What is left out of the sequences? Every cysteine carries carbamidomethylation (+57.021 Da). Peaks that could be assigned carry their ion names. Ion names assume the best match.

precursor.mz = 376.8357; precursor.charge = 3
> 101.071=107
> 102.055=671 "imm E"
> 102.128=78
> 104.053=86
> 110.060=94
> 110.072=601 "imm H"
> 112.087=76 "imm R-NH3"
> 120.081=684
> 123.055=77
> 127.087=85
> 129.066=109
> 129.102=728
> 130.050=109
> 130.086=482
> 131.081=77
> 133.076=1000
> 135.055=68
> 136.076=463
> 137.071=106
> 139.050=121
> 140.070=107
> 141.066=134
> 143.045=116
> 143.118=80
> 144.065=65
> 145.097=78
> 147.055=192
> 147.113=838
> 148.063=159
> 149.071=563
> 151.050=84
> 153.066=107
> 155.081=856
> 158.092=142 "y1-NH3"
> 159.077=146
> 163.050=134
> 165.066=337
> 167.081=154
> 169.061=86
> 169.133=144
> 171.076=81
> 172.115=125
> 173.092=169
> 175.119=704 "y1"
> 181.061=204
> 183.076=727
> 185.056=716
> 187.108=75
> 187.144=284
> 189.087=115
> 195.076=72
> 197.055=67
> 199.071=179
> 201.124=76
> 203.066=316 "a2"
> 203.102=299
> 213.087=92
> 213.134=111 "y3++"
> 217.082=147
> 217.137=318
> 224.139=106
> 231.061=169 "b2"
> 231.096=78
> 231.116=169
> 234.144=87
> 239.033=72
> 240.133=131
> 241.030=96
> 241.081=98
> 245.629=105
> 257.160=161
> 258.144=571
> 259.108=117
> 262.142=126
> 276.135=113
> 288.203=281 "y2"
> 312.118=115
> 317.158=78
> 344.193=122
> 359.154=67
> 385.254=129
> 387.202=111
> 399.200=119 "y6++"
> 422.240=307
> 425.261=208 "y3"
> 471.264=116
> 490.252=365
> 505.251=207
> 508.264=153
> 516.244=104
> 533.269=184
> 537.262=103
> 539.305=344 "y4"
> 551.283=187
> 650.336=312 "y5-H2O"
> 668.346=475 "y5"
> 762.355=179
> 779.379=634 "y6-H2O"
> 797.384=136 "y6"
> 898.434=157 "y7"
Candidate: DDTEENHLR [very strong, 99%]
Mods: none
Formula: C44H69N15O20
Source protein: Heterogeneous nuclear ribonucleoprotein A1 (hnrnpa1b, Q803K3)

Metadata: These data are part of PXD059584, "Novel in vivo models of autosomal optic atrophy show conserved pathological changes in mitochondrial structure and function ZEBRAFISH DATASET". organism=Danio rerio. 25 larval heads lysed in LYSE buffer with beads and sonication; iST kit (PreOmics) digestion; C18 nano-LC (Ultimate 3000 RSLCnano) on Q Exactive, HCD; MaxQuant label-free quantification. Sample details: material: larval heads. Protease: trypsin. Spectra were acquired on Q Exactive. Charge deconvolution was applied to those fragments whose charge was readable.